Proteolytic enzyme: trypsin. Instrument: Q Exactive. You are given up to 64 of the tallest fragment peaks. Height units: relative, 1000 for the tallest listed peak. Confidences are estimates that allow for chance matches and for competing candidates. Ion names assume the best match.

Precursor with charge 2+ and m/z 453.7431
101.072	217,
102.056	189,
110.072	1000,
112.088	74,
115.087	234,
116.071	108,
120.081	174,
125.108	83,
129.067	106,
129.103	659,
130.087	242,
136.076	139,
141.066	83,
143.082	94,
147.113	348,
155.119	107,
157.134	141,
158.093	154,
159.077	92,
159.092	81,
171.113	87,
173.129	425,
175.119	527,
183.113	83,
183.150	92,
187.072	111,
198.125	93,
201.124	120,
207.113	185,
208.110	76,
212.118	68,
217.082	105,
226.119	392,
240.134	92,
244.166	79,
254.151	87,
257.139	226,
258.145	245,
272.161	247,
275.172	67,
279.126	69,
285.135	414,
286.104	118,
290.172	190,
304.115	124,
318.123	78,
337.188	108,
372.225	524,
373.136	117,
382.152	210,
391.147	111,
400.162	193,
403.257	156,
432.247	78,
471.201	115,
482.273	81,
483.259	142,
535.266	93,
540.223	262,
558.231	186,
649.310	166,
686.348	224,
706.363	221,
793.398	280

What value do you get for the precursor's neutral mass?
With 1.00728 as the proton mass, (m/z − 1.00728) × 2 = 905.472 Da.

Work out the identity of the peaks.
147.113 y1
290.172 y2
403.257 y3
706.363 y6
793.398 y7
201.124 b2
129.103 y1-H2O
130.087 y1-NH3
272.161 y2-H2O
183.113 b2-H2O
173.129 a2
102.056 imm(E)

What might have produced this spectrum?
1. LSSSEIE[Methyl]K - good